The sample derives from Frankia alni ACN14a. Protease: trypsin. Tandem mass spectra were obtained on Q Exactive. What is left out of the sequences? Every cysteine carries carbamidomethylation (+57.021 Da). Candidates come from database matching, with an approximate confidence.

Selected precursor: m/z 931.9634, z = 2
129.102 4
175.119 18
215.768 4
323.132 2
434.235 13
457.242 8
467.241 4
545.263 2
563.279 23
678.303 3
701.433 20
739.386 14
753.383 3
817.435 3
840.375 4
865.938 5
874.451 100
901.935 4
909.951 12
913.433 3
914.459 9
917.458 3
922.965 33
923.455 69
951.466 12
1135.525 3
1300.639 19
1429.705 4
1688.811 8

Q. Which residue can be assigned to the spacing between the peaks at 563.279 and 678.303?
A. The step is 115.024; aspartate (D) has residue mass 115.027 and matches it.

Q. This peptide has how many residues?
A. The peptide has 17 residues.

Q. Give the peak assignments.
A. y1 175.119 | y4 434.235 | y5 563.279 | y6 678.303 | y8(2+) 467.241 | y10 1135.525 | y14(2+) 753.383 | y15(2+) 817.435 | y16(2+) 874.451 | b4 457.242 | b12 1300.639 | b13 1429.705 | b16 1688.811 | y5-H2O 545.263 | y16-NH3(2+) 865.938 | b9-NH3 913.433 | prec-H2O(2+) 922.965 | prec-NH3(2+) 923.455

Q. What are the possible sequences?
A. DNKVTGISDVRDETSAR
Assignment confidence: very high

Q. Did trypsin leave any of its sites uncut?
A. The count is 2, after K3 and R11.

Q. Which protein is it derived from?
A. DNA gyrase subunit A (gyrA, Q0RUP1), residues 290 to 306.

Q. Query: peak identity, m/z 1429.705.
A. m/z 1429.705 = b13; the first 13 residues (DNKVTGISDVRDE), charge 1+.